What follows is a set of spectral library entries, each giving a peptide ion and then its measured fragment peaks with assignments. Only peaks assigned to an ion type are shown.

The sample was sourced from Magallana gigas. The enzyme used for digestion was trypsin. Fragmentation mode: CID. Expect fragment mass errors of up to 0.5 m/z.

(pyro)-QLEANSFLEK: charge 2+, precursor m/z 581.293
225.13 (4) b2
276.21 (5) y2
354.25 (14) b3
389.35 (7) y3
425.34 (16) b4
469.32 (14) y8++
511.30 (3) a5
536.33 (9) y4
539.14 (19) b5
540.18 (4) b5 iso1
572.42 (100) precursor-H2O++
623.35 (36) y5
626.32 (11) b6
627.33 (3) b6 iso1
737.43 (30) y6
755.43 (8) b7-H2O
773.39 (4) b7
791.40 (4) y7-NH3
808.42 (16) y7
886.43 (9) b8
997.48 (5) b9-H2O
Reliability: 99%

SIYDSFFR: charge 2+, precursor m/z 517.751
173.13 (17) a2
201.11 (15) b2
364.27 (4) b3
417.70 (8) y6++
469.20 (4) y3
479.12 (4) b4
508.80 (19) precursor-H2O++
556.18 (5) y4
671.31 (12) y5
834.36 (100) y6
835.33 (13) y6 iso1
Reliability: 98%

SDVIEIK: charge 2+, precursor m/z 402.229
147.10 (4) y1
175.07 (11) a2
203.07 (33) b2
260.27 (12) y2
274.15 (4) a3
302.22 (27) b3
389.33 (22) y3
390.33 (5) y3 iso1
392.98 (34) precursor-H2O++
415.21 (4) b4
502.30 (68) y4
503.30 (9) y4 iso1
544.26 (9) b5
601.39 (100) y5
602.38 (17) y5 iso1
639.40 (3) b6-H2O
657.33 (5) b6
716.49 (3) y6
Reliability: 95%

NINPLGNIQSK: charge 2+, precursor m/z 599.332
200.12 (9) a2
211.11 (9) b2-NH3
228.16 (24) b2
234.16 (3) y2
342.27 (12) b3
475.32 (4) y4
485.93 (38) y9++
542.39 (7) y10++
552.29 (6) b5
589.96 (100) precursor-H2O++
646.40 (12) y6
647.39 (4) y6 iso1
723.33 (19) b7
742.40 (10) y7-NH3
743.37 (6) y7-NH3 iso1
759.42 (3) y7
836.43 (3) b8
856.52 (78) y8
857.52 (27) y8 iso1
964.54 (4) b9
970.50 (69) y9
971.50 (26) y9 iso1
Reliability: 99%